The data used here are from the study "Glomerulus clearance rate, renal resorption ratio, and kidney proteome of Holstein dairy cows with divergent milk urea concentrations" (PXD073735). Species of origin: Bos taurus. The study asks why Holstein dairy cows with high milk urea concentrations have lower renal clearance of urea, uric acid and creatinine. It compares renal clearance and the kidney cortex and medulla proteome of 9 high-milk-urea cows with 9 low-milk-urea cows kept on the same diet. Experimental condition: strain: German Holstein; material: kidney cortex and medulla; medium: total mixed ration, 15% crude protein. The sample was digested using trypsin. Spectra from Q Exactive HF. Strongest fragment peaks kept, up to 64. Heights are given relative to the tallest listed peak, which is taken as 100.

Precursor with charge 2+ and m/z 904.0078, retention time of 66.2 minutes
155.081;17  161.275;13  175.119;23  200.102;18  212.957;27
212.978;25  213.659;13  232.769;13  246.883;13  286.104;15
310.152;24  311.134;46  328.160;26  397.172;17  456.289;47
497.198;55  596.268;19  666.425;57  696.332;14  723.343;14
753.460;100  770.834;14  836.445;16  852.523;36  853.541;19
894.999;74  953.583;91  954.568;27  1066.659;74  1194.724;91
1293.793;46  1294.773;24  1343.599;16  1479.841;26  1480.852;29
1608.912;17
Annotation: y1 +R 175.119 | y4 +PAL 456.289 | y6 +PL 666.425 | y7 +S 753.460 | y8 +V 852.523 | y9 +T 953.583 | y10 +L 1066.659 | y11 +Q 1194.724 | y12 +V 1293.793 | y14 +GE 1479.841 | b2 +QA 200.102 | b3 +Q 328.160 | b3-H2O 310.152 | b3-NH3 311.134 | b5-NH3 497.198 | b6-NH3 596.268 | b7-H2O 723.343 | precursor-H2O^2 894.999 | y14 iso1 1480.852
Putative peptide: QAQGEVQLTVSPLPALR - 99%
Modifications: none
Formula: C79H135N23O25
Theoretical neutral mass: 1805.9999 Da
Error: +0.6 ppm
Share of listed intensity explained: 75%
Bonds covered: 11 of 16
Order not fixed by the main ion series: Q1-A2, G4-E5, P12-L13, P14-L16